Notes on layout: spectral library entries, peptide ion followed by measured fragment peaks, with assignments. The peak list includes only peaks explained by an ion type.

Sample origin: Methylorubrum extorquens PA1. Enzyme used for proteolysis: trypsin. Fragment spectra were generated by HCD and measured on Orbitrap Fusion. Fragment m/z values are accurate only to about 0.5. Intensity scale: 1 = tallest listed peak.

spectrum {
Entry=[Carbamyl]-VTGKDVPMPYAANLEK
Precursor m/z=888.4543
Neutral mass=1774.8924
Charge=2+
#mass/charge	I	Ion
129.21	0.258	y1-H2O
503.26	0.190	y4
544.17	0.285	b5
574.22	0.245	y5
808.46	0.246	y7
817.43	0.298	y15 2+
879.28	0.405	parent-H2O 2+
905.56	0.191	y8
1133.69	1.000	y10
1134.68	0.231	y10 M+1
}
Chance of being right: 85%

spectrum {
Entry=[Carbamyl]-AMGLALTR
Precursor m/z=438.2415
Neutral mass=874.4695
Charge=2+
#mass/charge	I	Ion
115.13	0.115	b1
175.03	0.308	y1
246.05	0.185	b2
259.04	0.072	y2-NH3
276.15	0.060	y2
303.05	0.411	b3
389.25	0.199	y3
398.30	0.040	b4-H2O
416.21	0.067	b4
460.25	0.572	y4
461.30	0.102	y4 M+1
573.41	0.188	y5
630.38	1.000	y6
631.39	0.207	y6 M+1
761.48	0.179	y7
762.61	0.056	y7 M+1
}
Chance of being right: 90%